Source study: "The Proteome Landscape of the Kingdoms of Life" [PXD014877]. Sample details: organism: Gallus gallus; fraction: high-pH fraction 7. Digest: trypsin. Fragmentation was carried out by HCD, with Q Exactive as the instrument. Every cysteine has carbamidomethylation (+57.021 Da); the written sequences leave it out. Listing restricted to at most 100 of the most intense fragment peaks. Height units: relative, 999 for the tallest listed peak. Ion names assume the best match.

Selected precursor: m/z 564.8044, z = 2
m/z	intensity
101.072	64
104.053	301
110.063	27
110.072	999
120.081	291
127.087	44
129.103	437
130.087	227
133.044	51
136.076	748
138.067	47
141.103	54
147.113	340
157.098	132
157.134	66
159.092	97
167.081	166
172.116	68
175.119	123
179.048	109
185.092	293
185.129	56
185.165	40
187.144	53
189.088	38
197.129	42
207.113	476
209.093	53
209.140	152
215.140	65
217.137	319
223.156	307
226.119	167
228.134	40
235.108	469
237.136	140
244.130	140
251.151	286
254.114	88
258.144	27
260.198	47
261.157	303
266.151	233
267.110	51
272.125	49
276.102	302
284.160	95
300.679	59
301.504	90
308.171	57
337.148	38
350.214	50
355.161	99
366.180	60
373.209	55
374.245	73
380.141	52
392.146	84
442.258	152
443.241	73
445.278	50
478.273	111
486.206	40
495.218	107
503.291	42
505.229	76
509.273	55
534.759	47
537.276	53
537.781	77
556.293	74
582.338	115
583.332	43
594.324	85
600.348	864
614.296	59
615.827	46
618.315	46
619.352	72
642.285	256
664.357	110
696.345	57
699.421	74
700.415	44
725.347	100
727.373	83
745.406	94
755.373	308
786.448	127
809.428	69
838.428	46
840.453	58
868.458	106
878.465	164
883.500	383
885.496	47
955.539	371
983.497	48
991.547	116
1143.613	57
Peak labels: y1 +K (147.11); y2 +N (261.16); y3 +L (374.25); y7 (878.47); y8 +L (991.55); b2 +HL (251.15); b3 +D (366.18); b4 +E (495.22); b5 +F (642.29); b6 +L (755.37); b7 +L (868.46); y1-H2O (129.10); y1-NH3 (130.09); y2-NH3 (244.13); a2 (223.16); a5 (614.30); a6 (727.37); parent-NH3++ (556.29); int. DEF (392.15); int. EFLL (503.29); int. LDEF (505.23); immonium H (110.07); immonium F (120.08)
Top hit: HLDEFLLNK, probability 0.99
PTMs: none
Elemental formula: C52H81N13O15
Calculated mass: 1127.5975 Da
Precursor error: -2.9 ppm
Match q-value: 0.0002
Precursor neutral mass: 1127.594 Da
Order taken from the database: none